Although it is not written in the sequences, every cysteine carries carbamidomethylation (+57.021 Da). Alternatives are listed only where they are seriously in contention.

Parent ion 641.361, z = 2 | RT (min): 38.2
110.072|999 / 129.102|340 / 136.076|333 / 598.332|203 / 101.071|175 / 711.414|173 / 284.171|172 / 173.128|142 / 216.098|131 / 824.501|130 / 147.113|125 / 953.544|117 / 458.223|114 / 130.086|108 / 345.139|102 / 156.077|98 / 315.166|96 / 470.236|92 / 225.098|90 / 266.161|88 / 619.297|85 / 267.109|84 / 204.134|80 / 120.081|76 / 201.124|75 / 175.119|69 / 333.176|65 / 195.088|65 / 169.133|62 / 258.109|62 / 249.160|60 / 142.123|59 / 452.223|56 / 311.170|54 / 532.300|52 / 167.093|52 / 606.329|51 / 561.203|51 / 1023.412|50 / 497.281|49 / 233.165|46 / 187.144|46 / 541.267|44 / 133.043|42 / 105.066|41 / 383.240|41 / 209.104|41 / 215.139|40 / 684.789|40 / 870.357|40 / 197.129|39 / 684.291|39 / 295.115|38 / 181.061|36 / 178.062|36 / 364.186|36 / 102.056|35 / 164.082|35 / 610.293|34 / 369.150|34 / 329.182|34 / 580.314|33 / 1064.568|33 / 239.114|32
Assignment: ISQELITNVHK
Certainty: 0.99
Not ruled out: none in contention
Modifications: none | Chemical formula: C56H96N16O18 | Intensity explained: 64% | Bonds covered: 9 of 10 | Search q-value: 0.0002 | Measured neutral mass: 1280.707 Da
Peak assignments:
101.071,Imm-Q
102.056,Imm-E
110.072,Imm-H
129.102,y1-H2O
130.086,y1-NH3
147.113,y1
173.128,a2
187.144,internal IT-CO
197.129,internal IT-H2O
201.124,b2
215.139,internal IT
216.098,internal SQ
258.109,internal QE
266.161,y2-H2O
284.171,y2
311.170,b3-H2O
315.166,internal TNV
329.182,b3
345.139,internal SQE
383.240,y3
452.223,internal TNVH
458.223,b4
497.281,y4
532.300,y9-H2O++
580.314,y5-H2O
598.332,y5
711.414,y6
824.501,y7
953.544,y8
1064.568,y9-NH3

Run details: The protein sample was treated with trypsin for digestion. Precursors were fragmented using HCD; instrument: Q Exactive HF.